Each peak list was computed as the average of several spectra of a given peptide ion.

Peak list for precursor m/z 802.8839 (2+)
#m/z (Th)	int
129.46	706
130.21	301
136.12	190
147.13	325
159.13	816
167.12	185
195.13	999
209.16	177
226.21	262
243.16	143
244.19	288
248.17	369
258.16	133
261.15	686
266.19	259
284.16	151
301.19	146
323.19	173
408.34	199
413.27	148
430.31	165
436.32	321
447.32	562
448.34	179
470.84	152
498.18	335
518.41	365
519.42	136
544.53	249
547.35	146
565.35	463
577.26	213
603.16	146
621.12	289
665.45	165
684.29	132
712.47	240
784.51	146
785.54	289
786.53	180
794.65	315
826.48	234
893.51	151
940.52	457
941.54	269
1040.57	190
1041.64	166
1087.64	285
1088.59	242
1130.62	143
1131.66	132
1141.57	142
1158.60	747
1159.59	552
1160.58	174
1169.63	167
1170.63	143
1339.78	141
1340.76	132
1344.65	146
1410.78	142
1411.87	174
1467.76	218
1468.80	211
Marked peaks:
y1: 147.13
y2: 261.15
y3: 447.32
y4: 518.41
y5: 665.45
y7: 893.51
y8: 1040.57
y9: 1169.63
y11: 1339.78
y12: 1410.78
y13: 1467.76
b2: 195.13
b3: 266.19
b4: 323.19
b5: 436.32
b6: 565.35
b7: 712.47
b8: 826.48
b9: 940.52
b9^2: 470.84
b10: 1087.64
b10^2: 544.53
b11: 1158.60
b12: 1344.65
y1-NH3: 130.21
y2-H2O: 243.16
y2-NH3: 244.19
y3-NH3: 430.31
b3-H2O: 248.17
b6-H2O: 547.35
b11-NH3: 1141.57
a2: 167.12
a5: 408.34
a11: 1130.62
immonium W: 159.13
y3 13C: 448.34
y4 13C: 519.42
b9 13C: 941.54
b10 13C: 1088.59
b11 13C: 1159.59
y9 13C: 1170.63
y11 13C: 1340.76
y13 13C: 1468.80
Assignment: HGAGLEFNNFAWNK
Certainty: 99%
Close rivals: nothing close
PTMs: none
Calculated monoisotopic mass: 1603.7532 Da
Stretches of unproven order: none

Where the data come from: Sample species: Zea mays. Fragmented by HCD. MS2 resolution: low (0.5 m/z tolerance).